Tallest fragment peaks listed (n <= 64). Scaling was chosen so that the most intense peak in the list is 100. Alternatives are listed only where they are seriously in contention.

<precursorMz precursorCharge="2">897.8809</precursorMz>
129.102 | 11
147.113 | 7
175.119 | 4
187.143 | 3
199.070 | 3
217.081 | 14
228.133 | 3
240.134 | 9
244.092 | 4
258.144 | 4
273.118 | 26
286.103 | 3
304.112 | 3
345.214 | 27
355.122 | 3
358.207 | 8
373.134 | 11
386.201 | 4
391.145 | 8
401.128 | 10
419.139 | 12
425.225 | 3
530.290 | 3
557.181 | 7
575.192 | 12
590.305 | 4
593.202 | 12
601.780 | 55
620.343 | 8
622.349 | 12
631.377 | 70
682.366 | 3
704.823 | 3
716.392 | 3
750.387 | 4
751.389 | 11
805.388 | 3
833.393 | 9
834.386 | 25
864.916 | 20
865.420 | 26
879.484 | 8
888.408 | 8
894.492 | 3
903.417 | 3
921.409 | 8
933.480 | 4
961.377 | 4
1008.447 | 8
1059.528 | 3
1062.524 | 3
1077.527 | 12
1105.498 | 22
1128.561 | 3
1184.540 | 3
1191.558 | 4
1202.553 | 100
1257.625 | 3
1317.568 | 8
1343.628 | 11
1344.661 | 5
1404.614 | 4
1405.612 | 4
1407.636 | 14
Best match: SSSESDPPSSPETEGSSK
Match confidence: high
Formula: C70H111N19O36 | Calculated monoisotopic mass: 1793.7439 Da | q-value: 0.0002 | Order not shown by the fragments: S1-E4, P11-S17
Annotation: y1-18 at 129.102 | y1 at 147.113 | int SE-18 at 199.070 | int SE at 217.081 | b3-18 at 244.092 | int SSE-18 at 286.103 | int SSE at 304.112 | b4-18 at 373.134 | b4 at 391.145 | int SESD at 419.139 | b6-18 at 575.192 | b6 at 593.202 | y12^2 at 601.780 | y8 at 834.386 | y9-18 at 903.417 | y9 at 921.409 | b10 at 961.377 | y10 at 1008.447 | y11 at 1105.498 | y12-18 at 1184.540 | y12 at 1202.553 | y13 at 1317.568 | y14 at 1404.614 | y14 iso1 at 1405.612

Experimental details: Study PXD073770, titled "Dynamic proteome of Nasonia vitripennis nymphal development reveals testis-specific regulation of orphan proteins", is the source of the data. Taxonomy: Nasonia vitripennis. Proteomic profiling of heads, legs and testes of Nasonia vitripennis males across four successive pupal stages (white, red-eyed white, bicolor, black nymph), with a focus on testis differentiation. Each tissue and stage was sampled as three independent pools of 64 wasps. Proteolysis: trypsin. What were the spectra measured on? Q Exactive HF.